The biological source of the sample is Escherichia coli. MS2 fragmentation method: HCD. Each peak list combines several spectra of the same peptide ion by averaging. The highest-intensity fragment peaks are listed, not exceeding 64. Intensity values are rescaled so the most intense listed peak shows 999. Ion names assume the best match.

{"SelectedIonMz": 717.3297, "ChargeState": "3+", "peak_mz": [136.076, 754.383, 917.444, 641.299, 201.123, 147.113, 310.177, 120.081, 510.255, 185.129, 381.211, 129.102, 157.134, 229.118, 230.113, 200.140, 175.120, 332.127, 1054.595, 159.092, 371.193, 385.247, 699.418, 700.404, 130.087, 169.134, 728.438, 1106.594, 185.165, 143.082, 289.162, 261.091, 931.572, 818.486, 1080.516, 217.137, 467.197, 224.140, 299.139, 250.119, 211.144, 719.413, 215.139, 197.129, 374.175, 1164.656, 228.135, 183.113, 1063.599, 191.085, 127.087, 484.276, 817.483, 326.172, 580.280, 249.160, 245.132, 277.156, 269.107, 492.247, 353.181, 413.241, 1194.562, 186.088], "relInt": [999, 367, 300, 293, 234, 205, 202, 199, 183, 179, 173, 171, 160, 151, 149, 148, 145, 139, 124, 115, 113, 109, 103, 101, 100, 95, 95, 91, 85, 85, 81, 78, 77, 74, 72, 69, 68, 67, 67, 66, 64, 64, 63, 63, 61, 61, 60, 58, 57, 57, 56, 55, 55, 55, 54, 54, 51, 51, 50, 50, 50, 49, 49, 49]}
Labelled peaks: 136.076: imm Y, 754.383: y6, 917.444: y7, 641.299: y5, 201.123: int(DI-CO), 147.113: y1, 310.177: y2, 510.255: y4, 185.129: b2, 381.211: y3, 129.102: y1-H2O, 157.134: a2, 229.118: int(DI), 332.127: int(MEA), 371.193: int(ADIA), 385.247: a4, 130.087: y1-NH3, 261.091: int(ME), 1080.516: y8, 217.137: int(LM-CO), 374.175: int(LME), 484.276: b5, 249.160: int(YL-CO), 245.132: int(LM), 277.156: int(YL), 492.247: y4-H2O, 413.241: b4, 1194.562: y9, 186.088: int(AN)
Interpretation: IADIADNGDANYYLMEAYK
How sure: 0.99
Runners-up: n/a
PTMs: none
Theoretical neutral mass: 2148.9674 Da
Cleavages seen: 12 of 18
From protein: Catalase HPII (katE, P21179)
Protein's organism: Escherichia coli
Order not shown by the fragments: I1-A2, D3-I4, D6-A10